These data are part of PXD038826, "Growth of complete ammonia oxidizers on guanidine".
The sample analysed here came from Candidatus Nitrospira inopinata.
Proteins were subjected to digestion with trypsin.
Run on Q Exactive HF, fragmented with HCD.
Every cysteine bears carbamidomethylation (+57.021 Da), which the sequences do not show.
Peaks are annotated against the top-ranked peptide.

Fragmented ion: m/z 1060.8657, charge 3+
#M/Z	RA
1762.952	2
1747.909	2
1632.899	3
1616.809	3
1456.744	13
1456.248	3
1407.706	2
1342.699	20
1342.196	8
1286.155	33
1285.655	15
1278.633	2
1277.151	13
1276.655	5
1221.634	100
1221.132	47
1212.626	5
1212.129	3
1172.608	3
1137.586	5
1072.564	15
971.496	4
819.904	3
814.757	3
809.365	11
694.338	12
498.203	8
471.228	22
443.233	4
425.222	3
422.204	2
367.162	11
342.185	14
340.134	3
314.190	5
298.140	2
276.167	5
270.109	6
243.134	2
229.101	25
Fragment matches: 276.167 -> y2, 694.338 -> y6, 809.365 -> y7, 1278.633 -> y11, 1072.564 -> y19^2, 1172.608 -> y21^2, 1221.132 -> y22^2, 1285.655 -> y23^2, 1342.196 -> y24^2, 1407.706 -> y25^2, 1456.248 -> y26^2, 270.109 -> b2, 367.162 -> b3, 498.203 -> b4, 1212.129 -> y22-H2O^2, 1212.626 -> y22-NH3^2, 1276.655 -> y23-H2O^2, 1277.151 -> y23-NH3^2, 298.140 -> int(EPA), 342.185 -> int(PMI), 471.228 -> int(EPMI), 1221.634 -> y22^2+i, 1286.155 -> y23^2+i, 1342.699 -> y24^2+i
Suggested sequence: [Carbamyl]-PEPMIEPAEPLLQLSVDRVVDDSTTETR
Estimated confidence: 35%
Lower-ranked matches: something unlisted [65%]